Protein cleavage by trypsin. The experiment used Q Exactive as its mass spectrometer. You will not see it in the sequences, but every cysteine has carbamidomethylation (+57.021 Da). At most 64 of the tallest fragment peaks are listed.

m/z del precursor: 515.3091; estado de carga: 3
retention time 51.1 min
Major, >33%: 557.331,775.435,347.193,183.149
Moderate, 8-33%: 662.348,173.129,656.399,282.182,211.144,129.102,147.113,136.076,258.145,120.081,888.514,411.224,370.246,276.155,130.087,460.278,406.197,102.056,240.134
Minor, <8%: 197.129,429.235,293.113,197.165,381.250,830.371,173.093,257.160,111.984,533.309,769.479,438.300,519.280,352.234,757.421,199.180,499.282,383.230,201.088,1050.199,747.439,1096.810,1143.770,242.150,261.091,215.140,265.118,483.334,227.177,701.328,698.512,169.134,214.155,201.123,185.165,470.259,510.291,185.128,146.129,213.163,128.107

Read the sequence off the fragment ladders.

Charge 3+ and m/z 515.3091 put the neutral mass of the precursor at 1542.905 Da.

Series: y; read from: C-terminus; start: water plus a proton (19.018):
y1 147.113: +128.095 = K
y2 276.155: +129.042 = E
y3 347.193: +71.038 = A
y4 460.278: +113.085 = L/I
y5 557.331: +97.053 = P
y6 656.399: +99.068 = V
y7 769.479: +113.080 = L/I
MH+ - last y ion: 774.43 = residues not identified by this step

b ions read from the N-terminal end; the starting point is a proton (1.007):
b2 257.160: +256.153 = a gap, perhaps K + Q
b3 370.246: +113.086 = L/I
b4 533.309: +163.063 = Y
b5 662.348: +129.039 = E
b6 775.435: +113.087 = L/I
b7 888.514: +113.079 = L/I

Together the steps give [gap 256.153]LYELLVPLAEK, with each open stretch written as its mass. Read L as L or I.

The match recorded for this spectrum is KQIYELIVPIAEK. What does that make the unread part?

256.153 Da is KQ, whose residues add up to 256.154.
Total: 1542.902 Da calculated, 1542.905 Da from the precursor.

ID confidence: high
Annotated peaks: 147.113 y1 +K | 276.155 y2 +E | 347.193 y3 +A | 460.278 y4 +I | 557.331 y5 +P | 656.399 y6 +V | 769.479 y7 +I | 257.160 b2 +KQ | 370.246 b3 +I | 533.309 b4 +Y | 662.348 b5 +E | 775.435 b6 +L | 888.514 b7 +I | 129.102 y1-H2O | 130.087 y1-NH3 | 258.145 y2-H2O | 240.134 b2-NH3 | 120.081 b2-H2O++ | 352.234 b3-H2O | 757.421 b6-H2O | 747.439 a6 | 169.134 int VP-CO | 173.093 int AE-CO | 183.149 int PI-CO | 185.128 int IA | 197.129 int VP | 199.180 int LI-CO | 201.088 int AE | 211.144 int PI | 214.155 int QI-CO | 227.177 int LI | 242.150 int QI | 265.118 int YE-CO | 282.182 int PIA | 293.113 int YE | 381.250 int VPIA | 406.197 int IYE | 411.224 int PIAE | 519.280 int IYEL | 102.056 immonium E | 136.076 immonium Y